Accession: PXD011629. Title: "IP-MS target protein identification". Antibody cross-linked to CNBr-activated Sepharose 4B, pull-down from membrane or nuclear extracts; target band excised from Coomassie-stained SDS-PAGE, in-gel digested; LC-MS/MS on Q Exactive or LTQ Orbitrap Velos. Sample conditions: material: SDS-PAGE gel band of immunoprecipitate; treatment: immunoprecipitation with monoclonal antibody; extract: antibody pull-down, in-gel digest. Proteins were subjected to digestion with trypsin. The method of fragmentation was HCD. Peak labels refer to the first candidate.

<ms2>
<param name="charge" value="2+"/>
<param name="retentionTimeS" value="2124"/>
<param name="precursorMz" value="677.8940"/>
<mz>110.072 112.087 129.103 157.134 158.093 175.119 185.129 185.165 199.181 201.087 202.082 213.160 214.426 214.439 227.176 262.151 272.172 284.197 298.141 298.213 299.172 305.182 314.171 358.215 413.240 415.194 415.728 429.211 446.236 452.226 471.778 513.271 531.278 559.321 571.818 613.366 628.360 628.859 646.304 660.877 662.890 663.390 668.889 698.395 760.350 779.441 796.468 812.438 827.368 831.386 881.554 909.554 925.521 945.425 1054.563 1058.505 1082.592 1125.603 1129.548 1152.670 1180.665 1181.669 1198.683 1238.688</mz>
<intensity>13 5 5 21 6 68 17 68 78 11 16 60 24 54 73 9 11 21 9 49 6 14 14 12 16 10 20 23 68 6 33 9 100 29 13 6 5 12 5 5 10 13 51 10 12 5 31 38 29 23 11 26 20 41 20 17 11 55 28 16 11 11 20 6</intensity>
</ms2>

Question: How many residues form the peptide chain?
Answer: It contains 12 residues.

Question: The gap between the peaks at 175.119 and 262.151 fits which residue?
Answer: The peaks are 87.032 apart, matching serine (S) with residue mass 87.032.

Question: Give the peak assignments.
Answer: y1 = 175.119 | y2 = 262.151 | y4 = 446.236 | y5 = 559.321 | y6++ = 358.215 | y8++ = 471.778 | y10++ = 571.818 | y11++ = 628.360 | b2 = 213.160 | b3 = 284.197 | b4 = 413.240 | b7 = 796.468 | b8 = 909.554 | b11 = 1180.665 | y1-NH3 = 158.093 | y4-NH3 = 429.211 | y6-NH3 = 698.395 | y7-NH3 = 812.438 | y8-NH3 = 925.521 | y9-NH3 = 1054.563 | y10-NH3 = 1125.603 | y11-NH3 = 1238.688 | b7-NH3 = 779.441 | a2 = 185.165 | a8 = 881.554 | a11 = 1152.670 | p-H2O++ = 668.889 | internal LA-CO = 157.134 | internal LA = 185.129 | internal AE = 201.087 | internal LAE = 314.171 | immonium R-NH3 = 112.087 | b11 M+1 = 1181.669

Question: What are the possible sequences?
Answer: VLAELNRIPSSR - 99%
Probable co-eluting peptide: LIAINANDPEASK (2+), giving b2 = 227.176 | b3 = 298.213 | y3 = 305.182 | y5 = 531.278 | y6 = 646.304 | y7 = 760.350 | y8 = 831.386 | y9 = 945.425 | y10 = 1058.505 | y11 = 1129.548